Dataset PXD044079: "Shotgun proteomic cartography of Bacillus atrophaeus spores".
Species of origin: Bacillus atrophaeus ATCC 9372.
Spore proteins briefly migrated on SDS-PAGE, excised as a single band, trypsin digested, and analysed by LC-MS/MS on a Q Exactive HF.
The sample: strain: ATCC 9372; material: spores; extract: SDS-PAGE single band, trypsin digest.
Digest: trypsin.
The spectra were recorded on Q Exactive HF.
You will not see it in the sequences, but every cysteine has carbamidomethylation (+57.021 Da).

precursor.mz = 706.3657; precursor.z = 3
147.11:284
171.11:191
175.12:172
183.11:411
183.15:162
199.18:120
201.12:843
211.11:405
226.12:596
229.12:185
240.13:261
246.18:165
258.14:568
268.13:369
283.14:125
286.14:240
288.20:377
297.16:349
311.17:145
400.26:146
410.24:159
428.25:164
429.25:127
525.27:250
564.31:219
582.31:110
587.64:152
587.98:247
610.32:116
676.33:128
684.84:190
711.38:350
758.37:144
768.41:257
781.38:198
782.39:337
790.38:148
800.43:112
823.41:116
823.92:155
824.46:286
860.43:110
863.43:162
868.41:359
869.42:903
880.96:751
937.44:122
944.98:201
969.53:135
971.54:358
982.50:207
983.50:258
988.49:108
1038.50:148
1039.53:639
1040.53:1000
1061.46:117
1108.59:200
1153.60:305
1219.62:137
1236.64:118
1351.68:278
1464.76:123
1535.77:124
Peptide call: EVGAPQAIDQHFLFGNFVK - 99%
Modifications: none; Formula: C99H145N25O27; Monoisotopic mass: 2116.0742 Da; Source protein: 2-succinyl-5-enolpyruvyl-6-hydroxy-3-cyclohexene-1-carboxylate synthase (menD, A0ABN3ZD85); Residues: 112-130; Taxon: Bacillus atrophaeus; Neutral mass: 2116.075 Da; Order not fixed by the main ion series: E1-V2, P5-Q6, G15-F17
Labelled peaks: 147.11 y1 | 201.12 a2 | 211.11 b2-18 | 226.12 internal PQ | 229.12 b2 | 246.18 y2 | 258.14 a3 | 268.13 b3-18 | 286.14 b3 | 297.16 internal APQ | 410.24 internal PQAI | 525.27 internal PQAID | 564.31 y5 | 610.32 y10-17(2+) | 676.33 y11(2+) | 711.38 y6 | 768.41 y13(2+) | 823.41 y14-18(2+) | 823.92 y14-17(2+) | 824.46 y7 | 863.43 b9-18 | 880.96 y15(2+) | 944.98 y17(2+) | 971.54 y8 | 1108.59 y9 | 1219.62 y10-17 | 1236.64 y10 | 1351.68 y11 | 1464.76 y12 | 1535.77 y13